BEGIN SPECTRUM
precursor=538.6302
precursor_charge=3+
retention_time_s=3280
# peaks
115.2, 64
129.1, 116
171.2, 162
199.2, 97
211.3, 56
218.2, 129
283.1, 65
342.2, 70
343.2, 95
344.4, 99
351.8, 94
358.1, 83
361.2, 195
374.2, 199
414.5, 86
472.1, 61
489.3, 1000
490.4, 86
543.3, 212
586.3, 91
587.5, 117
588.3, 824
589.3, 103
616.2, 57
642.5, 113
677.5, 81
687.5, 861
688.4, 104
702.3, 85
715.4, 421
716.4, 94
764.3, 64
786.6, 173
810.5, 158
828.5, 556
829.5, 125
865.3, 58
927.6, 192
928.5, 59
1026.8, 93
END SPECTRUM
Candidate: DGLKGDELVVVN[Deamidated]GVAK
Confidence: 0.98
Mods: deamidation on N12 | Explained intensity: 72% | Cleavages seen: 8 of 15 | Precursor neutral mass: 1612.869 Da | Order not shown by the fragments: D1-D6, G13-V14, A15-K16
Peak annotations:
129.1,y1-H2O
218.2,y2
344.4,y7 2+
358.1,b7 2+
374.2,y4
489.3,y5
490.4,y5 isotope
586.3,b6
588.3,y6
589.3,y6 isotope
687.5,y7
688.4,y7 isotope
715.4,b7
716.4,b7 isotope
786.6,y8
828.5,b8
829.5,b8 isotope
927.6,b9
928.5,b9 isotope

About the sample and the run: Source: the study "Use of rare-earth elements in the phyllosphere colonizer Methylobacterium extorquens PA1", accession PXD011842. Taxonomy: Methylorubrum extorquens PA1. The sample: strain: PA1; material: bacterial cells. Peptides were generated by digestion with trypsin. Tandem mass spectra were obtained on Orbitrap Fusion by means of HCD fragmentation. Fragments were measured at unit resolution, so match them within 0.5 m/z.